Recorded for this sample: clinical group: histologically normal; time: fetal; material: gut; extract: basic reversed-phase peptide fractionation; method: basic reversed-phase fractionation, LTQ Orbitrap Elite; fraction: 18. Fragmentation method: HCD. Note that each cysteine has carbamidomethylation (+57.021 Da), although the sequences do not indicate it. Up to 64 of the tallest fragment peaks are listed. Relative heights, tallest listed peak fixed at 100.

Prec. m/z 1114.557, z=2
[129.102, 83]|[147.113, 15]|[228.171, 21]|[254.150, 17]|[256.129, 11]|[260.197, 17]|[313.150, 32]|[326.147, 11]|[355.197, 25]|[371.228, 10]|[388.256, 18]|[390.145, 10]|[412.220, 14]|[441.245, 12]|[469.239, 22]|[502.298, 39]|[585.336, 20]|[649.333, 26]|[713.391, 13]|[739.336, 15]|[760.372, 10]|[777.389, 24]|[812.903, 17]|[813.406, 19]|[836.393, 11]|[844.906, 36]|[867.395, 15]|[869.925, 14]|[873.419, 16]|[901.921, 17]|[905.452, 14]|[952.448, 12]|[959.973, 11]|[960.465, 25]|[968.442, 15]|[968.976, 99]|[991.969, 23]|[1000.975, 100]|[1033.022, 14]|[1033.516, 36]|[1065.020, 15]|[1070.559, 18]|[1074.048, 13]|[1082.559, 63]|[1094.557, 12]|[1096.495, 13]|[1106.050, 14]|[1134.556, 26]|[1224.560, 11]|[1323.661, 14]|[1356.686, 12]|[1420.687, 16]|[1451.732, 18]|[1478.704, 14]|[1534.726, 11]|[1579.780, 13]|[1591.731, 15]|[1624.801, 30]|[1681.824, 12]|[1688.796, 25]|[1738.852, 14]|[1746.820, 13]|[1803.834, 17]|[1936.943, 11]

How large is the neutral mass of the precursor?
It comes to 2227.099 Da, via (m/z − 1.00728) × 2.

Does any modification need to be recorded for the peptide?
Yes, the peptide bears oxidation on M18.

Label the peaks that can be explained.
y1-H2O 129.102 | y1 147.113 | b2 228.171 | internal PTG 256.129 | y2 260.197 | internal PTGG 313.150 | internal PGGGG 326.147 | y3-NH3 371.228 | y3 388.256 | internal QM(ox)N 390.145 | y4 502.298 | y5-CH4SO 585.336 | y5 649.333 | y6-CH4SO 713.391 | y6-NH3 760.372 | y6 777.389 | y16-CH4SO 2+ 812.903 | y16-CH4SO 2+ M+1 813.406 | y16-NH3 2+ 836.393 | y16 2+ 844.906 | y18-CH4SO 2+ 869.925 | y17 2+ 873.419 | y18 2+ 901.921 | y7 905.452 | y19 2+ 952.448 | y20-CH4SO 2+ 968.976 | y20-H2O 2+ 991.969 | y20 2+ 1000.975 | y21-CH4SO 2+ 1033.022 | y8 1033.516 | y21 2+ 1065.020 | y9-CH4SO 1070.559 | precursor-CH4SO 2+ 1082.559 | b13 1094.557 | precursor-NH3 2+ 1106.050 | y9 1134.556 | b15 1323.661 | y12-CH4SO 1356.686 | y12 1420.687 | b16 1451.732 | y14 1534.726 | b17 1579.780 | y15 1591.731 | y16-CH4SO 1624.801 | y17-CH4SO 1681.824 | y16 1688.796 | y18-CH4SO 1738.852 | y20-CH4SO 1936.943

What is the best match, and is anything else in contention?
VKPTGGPGGGGTQTQQQM(ox)NQLK 99%

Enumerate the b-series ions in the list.
b2, b13, b15, b16 and b17.

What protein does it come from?
Probable ATP-dependent RNA helicase DDX6 (DDX6, P26196), residues 25 to 46.

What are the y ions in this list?
y1, y2, y3, y4, y5, y6, y7, y8, y9, y12, y14, y15, y16, y17, y18, y19, y20 and y21.

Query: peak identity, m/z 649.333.
The ion y5 accounts for m/z 649.333: the last 5 residues (MNQLK), charge 1+.